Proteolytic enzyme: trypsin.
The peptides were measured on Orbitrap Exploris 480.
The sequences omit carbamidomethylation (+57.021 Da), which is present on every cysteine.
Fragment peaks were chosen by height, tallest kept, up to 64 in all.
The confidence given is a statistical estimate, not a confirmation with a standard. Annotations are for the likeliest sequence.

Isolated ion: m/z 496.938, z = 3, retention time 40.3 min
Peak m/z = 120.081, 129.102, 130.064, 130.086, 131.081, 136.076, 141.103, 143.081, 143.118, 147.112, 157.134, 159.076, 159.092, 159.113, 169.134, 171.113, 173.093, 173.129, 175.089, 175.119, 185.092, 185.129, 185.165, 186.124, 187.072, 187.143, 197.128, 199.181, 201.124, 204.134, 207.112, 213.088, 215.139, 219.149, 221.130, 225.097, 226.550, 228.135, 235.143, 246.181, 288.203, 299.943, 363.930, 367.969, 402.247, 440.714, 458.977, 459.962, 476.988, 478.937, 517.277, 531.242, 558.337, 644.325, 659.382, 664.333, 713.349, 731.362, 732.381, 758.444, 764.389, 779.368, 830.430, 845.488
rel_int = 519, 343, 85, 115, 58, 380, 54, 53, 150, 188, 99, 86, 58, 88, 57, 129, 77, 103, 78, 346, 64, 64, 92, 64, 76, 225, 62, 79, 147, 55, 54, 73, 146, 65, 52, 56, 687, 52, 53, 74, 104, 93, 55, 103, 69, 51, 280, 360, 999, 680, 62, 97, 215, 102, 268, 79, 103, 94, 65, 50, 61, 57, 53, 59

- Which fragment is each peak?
  a2 159.08
y1 175.12
b2 187.07
y2 288.20
b5 531.24
y5 558.34
b6 644.33
y6 659.38
b7-H2O 713.35
b7 731.36
y7 758.44
b8 830.43
y8 845.49

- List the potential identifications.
  EGKDTISVTGNVLR
ID confidence: firm

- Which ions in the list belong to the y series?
  y1, y2, y5, y6, y7 and y8.